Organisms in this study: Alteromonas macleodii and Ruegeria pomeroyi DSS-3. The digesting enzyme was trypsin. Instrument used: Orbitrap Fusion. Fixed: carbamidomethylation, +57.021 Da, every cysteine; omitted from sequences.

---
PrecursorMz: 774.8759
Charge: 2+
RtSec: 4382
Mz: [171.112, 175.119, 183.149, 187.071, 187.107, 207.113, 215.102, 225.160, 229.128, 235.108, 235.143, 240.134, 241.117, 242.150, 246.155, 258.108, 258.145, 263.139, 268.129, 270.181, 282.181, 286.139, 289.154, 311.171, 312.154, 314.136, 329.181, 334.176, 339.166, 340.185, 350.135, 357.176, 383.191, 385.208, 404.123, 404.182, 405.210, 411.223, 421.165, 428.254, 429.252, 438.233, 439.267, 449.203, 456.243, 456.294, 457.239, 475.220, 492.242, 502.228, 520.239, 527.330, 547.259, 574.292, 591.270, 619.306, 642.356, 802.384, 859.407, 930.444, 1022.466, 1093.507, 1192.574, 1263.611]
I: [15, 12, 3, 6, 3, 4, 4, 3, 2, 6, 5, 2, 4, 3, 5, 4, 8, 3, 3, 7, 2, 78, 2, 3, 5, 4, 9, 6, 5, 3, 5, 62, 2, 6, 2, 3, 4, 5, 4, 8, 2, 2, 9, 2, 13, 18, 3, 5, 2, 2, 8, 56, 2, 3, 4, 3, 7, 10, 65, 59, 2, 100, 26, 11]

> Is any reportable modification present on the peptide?
None.

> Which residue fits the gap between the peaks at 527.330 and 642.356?
They sit 115.026 apart, and that matches aspartate (D) (residue mass 115.027).

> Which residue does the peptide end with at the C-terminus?
R (arginine).

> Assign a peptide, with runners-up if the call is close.
ADVAVYAGCDAPIAR, probability 99%

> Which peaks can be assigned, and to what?
171.112 internal-VA, 175.119 y1, 187.071 b2, 187.107 internal-DV-28, 207.113 internal-YA-28, 215.102 internal-DV, 229.128 y2-17, 235.108 internal-YA, 235.143 internal-VY-28, 246.155 y2, 258.145 a3, 263.139 internal-VY, 268.129 b3-18, 270.181 internal-VAV, 282.181 internal-API, 286.139 b3, 329.181 a4, 334.176 internal-AVY, 339.166 b4-18, 357.176 b4, 385.208 internal-DVAV, 404.123 internal-AGCD, 405.210 internal-AVYA, 438.233 b5-18, 439.267 y4-17, 456.243 b5, 456.294 y4, 527.330 y5, 547.259 y10^2+, 619.306 b6, 642.356 y6, 802.384 y7, 859.407 y8, 930.444 y9, 1093.507 y10, 1192.574 y11, 1263.611 y12

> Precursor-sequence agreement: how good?
Theoretical m/z = 774.8774, thus error = -1.9 ppm.